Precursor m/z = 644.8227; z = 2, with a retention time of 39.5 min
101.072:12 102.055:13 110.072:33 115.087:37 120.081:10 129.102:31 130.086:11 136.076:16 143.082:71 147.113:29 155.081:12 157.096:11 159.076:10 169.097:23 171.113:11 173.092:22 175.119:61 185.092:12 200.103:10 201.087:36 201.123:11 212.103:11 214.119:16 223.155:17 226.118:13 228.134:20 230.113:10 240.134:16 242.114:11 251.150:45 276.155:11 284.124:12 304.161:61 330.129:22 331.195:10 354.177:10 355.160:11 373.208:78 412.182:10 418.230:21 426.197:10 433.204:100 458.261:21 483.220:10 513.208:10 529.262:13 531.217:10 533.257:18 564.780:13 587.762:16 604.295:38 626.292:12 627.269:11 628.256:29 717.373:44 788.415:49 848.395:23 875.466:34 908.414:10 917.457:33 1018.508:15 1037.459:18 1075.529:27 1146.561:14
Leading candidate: AAAGTEALADAAEK
Assignment confidence: 99%
Calculated monoisotopic mass: 1287.6307 Da | Mass error: +0.1 ppm | Cleavages seen: 11 of 13 | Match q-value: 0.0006 | Protein match: Axoneme-associated protein GASP-180 (GL50803_0013475, A0A644F9I4) | Protein's organism: Giardia intestinalis | Residues the ladder does not order: none
Identified fragments: 102.055 Imm-E, 115.087 a2, 129.102 y1-H2O, 130.086 y1-NH3, 143.082 b2, 147.113 y1, 200.103 internal AAG, 212.103 internal AGT-H2O, 214.119 b3, 230.113 internal AGT, 276.155 y2, 354.177 b5-H2O, 418.230 y4, 483.220 b6-H2O, 529.262 y11-H2O++, 533.257 y5, 564.780 y12-H2O++, 604.295 y6, 717.373 y7, 788.415 y8, 917.457 y9, 1018.508 y10, 1075.529 y11, 1146.561 y12

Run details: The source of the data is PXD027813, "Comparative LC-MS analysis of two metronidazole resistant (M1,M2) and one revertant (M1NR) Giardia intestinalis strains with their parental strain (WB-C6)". Sample from Giardia lamblia ATCC 50803. Experimental condition: material: trophozoite cells; medium: TYI-S-33; strain: WB-C6; genotype: parental, metronidazole sensitive. The proteins had been digested by trypsin. Mass spectrometer: Q Exactive Plus. Fragmentation method: HCD.